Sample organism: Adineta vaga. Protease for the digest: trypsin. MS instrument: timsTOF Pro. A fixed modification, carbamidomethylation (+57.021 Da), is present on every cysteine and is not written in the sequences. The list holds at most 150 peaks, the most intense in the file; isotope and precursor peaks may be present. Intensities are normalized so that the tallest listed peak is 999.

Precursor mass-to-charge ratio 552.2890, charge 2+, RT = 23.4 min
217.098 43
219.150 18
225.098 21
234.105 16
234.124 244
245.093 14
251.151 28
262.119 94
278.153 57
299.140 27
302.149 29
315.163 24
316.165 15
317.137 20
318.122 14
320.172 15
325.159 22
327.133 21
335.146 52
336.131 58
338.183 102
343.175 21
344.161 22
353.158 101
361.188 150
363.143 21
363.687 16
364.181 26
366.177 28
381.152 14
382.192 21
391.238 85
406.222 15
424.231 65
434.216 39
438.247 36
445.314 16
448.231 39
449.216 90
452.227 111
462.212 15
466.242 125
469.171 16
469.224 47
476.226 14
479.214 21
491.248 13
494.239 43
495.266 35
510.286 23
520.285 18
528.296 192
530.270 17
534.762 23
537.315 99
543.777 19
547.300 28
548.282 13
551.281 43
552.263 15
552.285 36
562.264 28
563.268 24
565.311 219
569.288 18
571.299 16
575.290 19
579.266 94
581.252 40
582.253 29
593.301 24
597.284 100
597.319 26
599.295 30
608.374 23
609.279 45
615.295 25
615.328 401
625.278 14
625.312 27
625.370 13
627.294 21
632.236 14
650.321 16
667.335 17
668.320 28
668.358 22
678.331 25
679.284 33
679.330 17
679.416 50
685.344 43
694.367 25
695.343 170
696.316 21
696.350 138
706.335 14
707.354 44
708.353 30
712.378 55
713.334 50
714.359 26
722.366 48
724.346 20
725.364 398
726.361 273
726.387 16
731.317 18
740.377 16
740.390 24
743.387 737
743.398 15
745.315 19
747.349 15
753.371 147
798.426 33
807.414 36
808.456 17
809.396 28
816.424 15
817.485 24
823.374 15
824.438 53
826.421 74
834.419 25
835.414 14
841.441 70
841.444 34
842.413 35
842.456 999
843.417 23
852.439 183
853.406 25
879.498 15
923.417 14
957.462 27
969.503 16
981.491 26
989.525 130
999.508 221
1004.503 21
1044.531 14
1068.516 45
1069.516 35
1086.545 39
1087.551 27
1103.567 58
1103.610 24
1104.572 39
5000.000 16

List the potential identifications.
NFVQSHLMK (0.99)

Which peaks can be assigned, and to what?
842.456 → y7
743.387 → y6
615.328 → y5
234.124 → a2
528.296 → y4
361.188 → b3
989.525 → y8
466.242 → internal QSHL
452.227 → internal VQSH
338.183 → internal SHL
353.158 → internal QSH
262.119 → b2
391.238 → y3
826.421 → b7
1103.567 → p
278.153 → y2
824.438 → y7-H2O
335.146 → internal QSH-H2O
713.334 → b6
469.224 → internal SHLM
685.344 → a6
1104.572 → p isotope
552.285 → p++
495.266 → y8++
798.426 → a7
809.396 → b7-NH3
251.151 → internal HL
957.462 → b8
597.319 → y5-H2O
510.286 → y4-H2O
344.161 → b3-NH3
696.316 → b6-NH3
343.175 → b3-H2O
225.098 → internal SH
382.192 → internal HLM
543.777 → p-NH3++
363.687 → y6-NH3++
320.172 → internal SHL-H2O
245.093 → b2-NH3

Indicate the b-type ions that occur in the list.
b2, b3, b6, b7 and b8.

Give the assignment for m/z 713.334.
Ion: b6. m/z: 713.334. Corresponds to the first 6 residues (NFVQSH), charge 1+.